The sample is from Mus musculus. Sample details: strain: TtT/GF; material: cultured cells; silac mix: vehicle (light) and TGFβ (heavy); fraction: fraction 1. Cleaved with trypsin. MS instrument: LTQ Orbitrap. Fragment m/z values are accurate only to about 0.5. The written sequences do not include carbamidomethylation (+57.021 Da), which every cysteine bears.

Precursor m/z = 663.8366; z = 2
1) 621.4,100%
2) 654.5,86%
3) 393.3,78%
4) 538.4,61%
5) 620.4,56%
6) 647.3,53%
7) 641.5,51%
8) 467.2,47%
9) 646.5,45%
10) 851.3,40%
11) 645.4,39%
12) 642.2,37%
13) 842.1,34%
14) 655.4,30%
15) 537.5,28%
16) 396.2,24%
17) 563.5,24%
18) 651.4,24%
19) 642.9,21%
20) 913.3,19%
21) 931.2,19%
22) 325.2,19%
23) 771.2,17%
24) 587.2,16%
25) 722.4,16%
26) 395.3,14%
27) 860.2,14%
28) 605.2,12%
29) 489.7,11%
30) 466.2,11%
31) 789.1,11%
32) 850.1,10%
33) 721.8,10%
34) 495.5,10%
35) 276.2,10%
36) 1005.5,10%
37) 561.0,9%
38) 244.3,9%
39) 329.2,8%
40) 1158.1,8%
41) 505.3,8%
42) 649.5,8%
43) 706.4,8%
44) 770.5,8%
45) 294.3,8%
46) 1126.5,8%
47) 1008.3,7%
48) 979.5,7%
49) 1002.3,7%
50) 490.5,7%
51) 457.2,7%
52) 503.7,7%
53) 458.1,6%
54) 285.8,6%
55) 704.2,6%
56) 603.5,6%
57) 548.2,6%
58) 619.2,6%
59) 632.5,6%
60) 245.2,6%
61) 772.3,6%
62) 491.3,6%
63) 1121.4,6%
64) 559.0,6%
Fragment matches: y3 325.2, y4 396.2, y5 467.2, y6 538.4, y7 651.4, y8 722.4, y9 851.3, y10 979.5, y11 1126.5, b5 605.2, b5-18 587.2, precursor-18(2+) 654.5
Likeliest peptide: EAFQEALAAAGDK(+6)
Conf.: 0.99
Modifications: a heavy SILAC label on K13 | Monoisotopic mass: 1325.6559 Da | Mass error: +2.1 ppm | Backbone bonds with an ion: 9 of 12 | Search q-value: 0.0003 | Source protein: Thioredoxin (Txn, P10639) | Neutral mass: 1325.659 Da | Order not fixed by the main ion series: E1-A2, G11-K13